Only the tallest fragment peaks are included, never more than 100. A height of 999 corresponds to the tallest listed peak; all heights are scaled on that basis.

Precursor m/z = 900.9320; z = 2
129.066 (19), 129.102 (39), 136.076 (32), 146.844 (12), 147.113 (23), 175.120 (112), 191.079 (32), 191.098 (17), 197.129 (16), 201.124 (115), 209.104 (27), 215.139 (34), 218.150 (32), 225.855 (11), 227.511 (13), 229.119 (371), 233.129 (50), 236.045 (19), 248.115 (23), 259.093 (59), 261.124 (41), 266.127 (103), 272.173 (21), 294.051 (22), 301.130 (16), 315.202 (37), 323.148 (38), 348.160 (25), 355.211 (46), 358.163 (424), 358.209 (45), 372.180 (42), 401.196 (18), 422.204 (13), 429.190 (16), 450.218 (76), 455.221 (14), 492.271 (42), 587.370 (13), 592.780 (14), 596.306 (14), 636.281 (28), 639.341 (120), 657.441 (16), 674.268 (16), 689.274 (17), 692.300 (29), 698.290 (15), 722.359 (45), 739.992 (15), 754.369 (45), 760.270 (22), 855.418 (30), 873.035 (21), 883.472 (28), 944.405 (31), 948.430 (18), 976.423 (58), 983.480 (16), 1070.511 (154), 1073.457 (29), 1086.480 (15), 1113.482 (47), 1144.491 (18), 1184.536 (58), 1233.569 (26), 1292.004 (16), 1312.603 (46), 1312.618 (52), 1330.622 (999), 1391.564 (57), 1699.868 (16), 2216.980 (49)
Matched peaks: [(147.113, "y1+"), (218.150, "y2+"), (355.211, "y3+"), (492.271, "y4+"), (639.341, "y5+"), (754.369, "y6+"), (855.418, "y7+"), (983.480, "y8+"), (1070.511, "y9+"), (1233.569, "y10+"), (1330.622, "y11+"), (722.359, "y12++"), (229.119, "b2+"), (358.163, "b3+"), (129.102, "y1-H2O+"), (1312.603, "y11-H2O+"), (201.124, "a2+"), (209.104, "HA internal"), (233.129, "PY-CO internal"), (259.093, "EE internal"), (261.124, "PY internal"), (348.160, "PYS internal"), (372.180, "EEL internal"), (136.076, "immonium Y")]
Candidate: VEELPYSQTDFHHAK
Conf.: 99%
Chemical formula: C81H117N21O26; Calculated monoisotopic mass: 1799.8479 Da; Mass error: +0.9 ppm; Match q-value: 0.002; Protein: Adenylosuccinate synthetase (purA2, A0ABY3Z3R6); Residues: 353-367; Organism: Streptomyces rimosus; Precursor neutral mass: 1799.849 Da

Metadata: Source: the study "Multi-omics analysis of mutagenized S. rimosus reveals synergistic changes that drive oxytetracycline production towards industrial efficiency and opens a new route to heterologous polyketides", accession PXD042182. organism=Streptomyces rimosus subsp. rimosus. Conditions of this sample: material: cells. The enzyme used for digestion was trypsin. The mass spectrometer was Q Exactive HF. Fragment peaks have been charge-reduced to 1+ wherever their charge could be determined.